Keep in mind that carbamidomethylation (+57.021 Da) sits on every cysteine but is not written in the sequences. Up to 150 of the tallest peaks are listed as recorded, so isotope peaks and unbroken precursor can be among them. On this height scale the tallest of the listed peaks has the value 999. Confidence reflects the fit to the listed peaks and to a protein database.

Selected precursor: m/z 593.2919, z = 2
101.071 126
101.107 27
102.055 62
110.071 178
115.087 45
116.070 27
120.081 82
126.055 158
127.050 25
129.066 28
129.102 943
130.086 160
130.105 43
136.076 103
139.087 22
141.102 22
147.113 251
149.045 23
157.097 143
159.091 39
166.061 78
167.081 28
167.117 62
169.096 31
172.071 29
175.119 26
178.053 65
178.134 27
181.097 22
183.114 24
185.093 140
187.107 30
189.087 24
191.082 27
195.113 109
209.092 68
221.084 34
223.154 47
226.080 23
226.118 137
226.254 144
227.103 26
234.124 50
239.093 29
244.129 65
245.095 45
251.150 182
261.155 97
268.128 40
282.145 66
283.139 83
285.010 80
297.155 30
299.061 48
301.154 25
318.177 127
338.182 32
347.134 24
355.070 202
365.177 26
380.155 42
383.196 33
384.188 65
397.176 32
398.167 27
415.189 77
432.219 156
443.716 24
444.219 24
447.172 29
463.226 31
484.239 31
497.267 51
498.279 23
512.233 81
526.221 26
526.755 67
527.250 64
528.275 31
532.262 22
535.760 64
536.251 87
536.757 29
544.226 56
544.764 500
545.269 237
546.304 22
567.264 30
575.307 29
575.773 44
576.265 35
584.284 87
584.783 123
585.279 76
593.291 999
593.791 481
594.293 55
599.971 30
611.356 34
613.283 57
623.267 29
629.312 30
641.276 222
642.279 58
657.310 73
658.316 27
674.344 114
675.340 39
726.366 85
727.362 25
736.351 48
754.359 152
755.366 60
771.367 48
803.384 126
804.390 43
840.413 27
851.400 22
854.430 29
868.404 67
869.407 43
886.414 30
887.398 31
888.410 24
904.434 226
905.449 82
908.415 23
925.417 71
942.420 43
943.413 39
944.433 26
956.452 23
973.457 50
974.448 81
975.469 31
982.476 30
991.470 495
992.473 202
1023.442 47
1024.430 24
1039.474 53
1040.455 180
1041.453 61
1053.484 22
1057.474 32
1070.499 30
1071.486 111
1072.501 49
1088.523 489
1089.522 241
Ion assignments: [(101.107, "immonium K"), (102.055, "immonium E"), (129.102, "y1-H2O+"), (130.086, "y1-NH3+"), (130.105, "y1-H2O+ M+1"), (147.113, "y1+"), (157.097, "int PS-CO"), (167.081, "int PS-H2O"), (167.117, "a2+"), (172.071, "int NG"), (185.093, "int PS"), (189.087, "int ST"), (195.113, "b2+"), (244.129, "y2-NH3+"), (261.155, "y2+"), (282.145, "b3+"), (301.154, "y3-NH3+"), (318.177, "y3+"), (365.177, "b4-H2O+"), (383.196, "b4+"), (415.189, "y4-NH3+"), (432.219, "y4+"), (443.716, "y8-H2O++"), (444.219, "y8-H2O++ M+1"), (447.172, "int STEE"), (484.239, "a5+"), (512.233, "b5+"), (528.275, "y5-NH3+"), (535.760, "y10-H2O++"), (536.251, "y10-NH3++"), (536.757, "y10-NH3++ M+1"), (544.226, "int PSTEE"), (544.764, "y10++"), (545.269, "y10++ M+1"), (584.284, "p-H2O++"), (584.783, "p-NH3++"), (593.291, "p++"), (593.791, "p++ M+1"), (594.293, "p++ M+2"), (613.283, "a6+"), (623.267, "b6-H2O+"), (641.276, "b6+"), (642.279, "b6+ M+1"), (657.310, "y6-NH3+"), (658.316, "y6-NH3+ M+1"), (674.344, "y6+"), (726.366, "a7+"), (736.351, "b7-H2O+"), (754.359, "b7+"), (755.366, "b7+ M+1"), (803.384, "y7+"), (804.390, "y7+ M+1"), (840.413, "a8+"), (868.404, "b8+"), (869.407, "b8+ M+1"), (886.414, "y8-H2O+"), (887.398, "y8-NH3+"), (904.434, "y8+"), (925.417, "b9+"), (973.457, "y9-H2O+"), (974.448, "y9-NH3+"), (991.470, "y9+"), (992.473, "y9+ M+1"), (1039.474, "b10+"), (1070.499, "y10-H2O+"), (1071.486, "y10-NH3+"), (1088.523, "y10+"), (1089.522, "y10+ M+1")]
Rank 1: PPSTEELNGNK
Confidence: firm, 99%
Mods: none
Precursor mass error: +1.6 ppm
Neutral mass: 1184.569 Da
Order taken from the database: none

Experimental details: Proteins were subjected to digestion with trypsin. Tandem mass spectra were obtained on Orbitrap Exploris 480.